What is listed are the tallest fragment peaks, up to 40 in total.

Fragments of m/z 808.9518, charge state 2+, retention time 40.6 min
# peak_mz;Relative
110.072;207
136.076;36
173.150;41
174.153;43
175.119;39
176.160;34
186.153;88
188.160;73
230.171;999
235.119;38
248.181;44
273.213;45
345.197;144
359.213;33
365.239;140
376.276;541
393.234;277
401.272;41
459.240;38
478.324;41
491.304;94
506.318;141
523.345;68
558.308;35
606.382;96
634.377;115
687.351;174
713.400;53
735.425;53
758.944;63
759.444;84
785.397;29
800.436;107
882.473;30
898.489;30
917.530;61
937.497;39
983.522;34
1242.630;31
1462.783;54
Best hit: [TMT6plex]-YLQTYK[Succinyl]DK[TMT6plex]
Match confidence: very likely, 90%
PTMs: a TMT 6/10/11-plex tag on the N-terminus, succinylation on K6 and a TMT 6/10/11-plex tag on K8
Formula: C69[13C]8H119N13[15N]2O22
Monoisotopic mass: 1615.8863 Da
Precursor mass error: +1.7 ppm
Protein match: Sarcalumenin (Srl, Q7TQ48)
Location: 349-356
Neutral mass: 1615.889 Da
Stretches of unproven order: none
Interpreted peaks: 376.276 y1 +K[TMT6plex], 491.304 y2 +D, 882.473 y4 +YK[Succinyl], 983.522 y5 +T, 393.234 b1 +[TMT6plex]-Y, 506.318 b2 +L, 634.377 b3 +Q, 735.425 b4 +T, 898.489 b5 +Y, 365.239 a1, 478.324 a2, 606.382 a3, 800.436 p-NH3++, 136.076 imm. Y, 230.171 whole tag

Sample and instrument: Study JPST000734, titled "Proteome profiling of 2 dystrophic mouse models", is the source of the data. The sample under study is from Mus musculus. Protein cleavage by trypsin. Acquisition: HCD on Q Exactive.